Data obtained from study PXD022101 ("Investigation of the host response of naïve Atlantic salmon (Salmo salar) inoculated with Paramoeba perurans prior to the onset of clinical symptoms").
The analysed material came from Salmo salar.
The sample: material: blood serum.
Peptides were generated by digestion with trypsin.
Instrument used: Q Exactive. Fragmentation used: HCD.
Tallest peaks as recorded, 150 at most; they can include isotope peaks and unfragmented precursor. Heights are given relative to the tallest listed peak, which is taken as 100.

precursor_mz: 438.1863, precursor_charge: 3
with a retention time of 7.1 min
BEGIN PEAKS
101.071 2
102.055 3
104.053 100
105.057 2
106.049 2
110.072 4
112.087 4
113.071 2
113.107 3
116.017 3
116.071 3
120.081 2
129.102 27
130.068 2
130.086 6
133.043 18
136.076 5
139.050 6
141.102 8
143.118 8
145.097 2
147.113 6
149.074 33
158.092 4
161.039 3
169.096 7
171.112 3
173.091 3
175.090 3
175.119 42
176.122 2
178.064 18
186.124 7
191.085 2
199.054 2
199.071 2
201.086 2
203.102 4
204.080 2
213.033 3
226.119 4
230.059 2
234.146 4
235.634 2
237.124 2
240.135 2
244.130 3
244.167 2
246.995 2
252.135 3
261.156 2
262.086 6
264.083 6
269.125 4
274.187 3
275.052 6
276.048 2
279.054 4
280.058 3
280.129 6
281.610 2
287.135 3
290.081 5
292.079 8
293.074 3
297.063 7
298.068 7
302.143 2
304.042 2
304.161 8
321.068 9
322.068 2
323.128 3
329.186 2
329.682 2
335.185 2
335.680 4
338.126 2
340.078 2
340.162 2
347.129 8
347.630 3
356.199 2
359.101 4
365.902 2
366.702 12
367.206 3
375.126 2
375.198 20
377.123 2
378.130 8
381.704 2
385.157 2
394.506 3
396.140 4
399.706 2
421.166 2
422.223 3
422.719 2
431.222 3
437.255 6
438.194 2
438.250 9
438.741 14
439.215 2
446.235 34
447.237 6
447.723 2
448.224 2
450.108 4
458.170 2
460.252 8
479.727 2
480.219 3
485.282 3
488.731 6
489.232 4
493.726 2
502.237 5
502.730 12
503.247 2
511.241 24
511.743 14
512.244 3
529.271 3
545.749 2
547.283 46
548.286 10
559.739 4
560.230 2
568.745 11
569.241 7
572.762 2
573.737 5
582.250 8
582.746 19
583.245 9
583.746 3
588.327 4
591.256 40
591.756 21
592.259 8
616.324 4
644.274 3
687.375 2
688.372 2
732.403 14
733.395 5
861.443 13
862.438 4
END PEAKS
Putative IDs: {"MC(+57.02)C(+57.02)EK(+57.02)TAAER": "90%"}
PTMs: carbamidomethylation on C2, carbamidomethylation on C3 and carbamidomethylation on K5
Monoisotopic mass: 1311.5370 Da
Share of listed intensity explained: 57%
Order not shown by the fragments: none
Fragment ions:
mz,ion
175.119,y1
304.161,y2
375.198,y3
446.235,y4
547.283,y5
732.403,y6
366.702,y6++
861.443,y7
431.222,y7++
511.241,y8++
591.256,y9++
394.506,y9+++
292.079,b2
158.092,y1-NH3
287.135,y2-NH3
529.271,y5-H2O
422.223,y7-H2O++
502.237,y8-H2O++
502.730,y8-NH3++
582.250,y9-H2O++
582.746,y9-NH3++
375.126,b5-NH3++
264.083,a2
145.097,internal TA-CO
173.091,internal TA
201.086,internal AE
226.119,internal TAA-H2O
244.130,internal TAA
262.086,internal C(+57.02)E-CO
290.081,internal C(+57.02)E
293.074,internal C(+57.02)C(+57.02)-CO
321.068,internal C(+57.02)C(+57.02)
450.108,internal C(+57.02)C(+57.02)E
102.055,imm E
104.053,imm M
112.087,imm R-NH3
133.043,imm C(cam)
105.057,imm M iso1
176.122,y1 iso1
322.068,internal C(+57.02)C(+57.02) iso1
367.206,y6++ iso1
447.237,y4 iso1
511.743,y8++ iso1
512.244,y8++ iso2
548.286,y5 iso1
583.245,y9-NH3++ iso1
583.746,y9-NH3++ iso2
591.756,y9++ iso1
592.259,y9++ iso2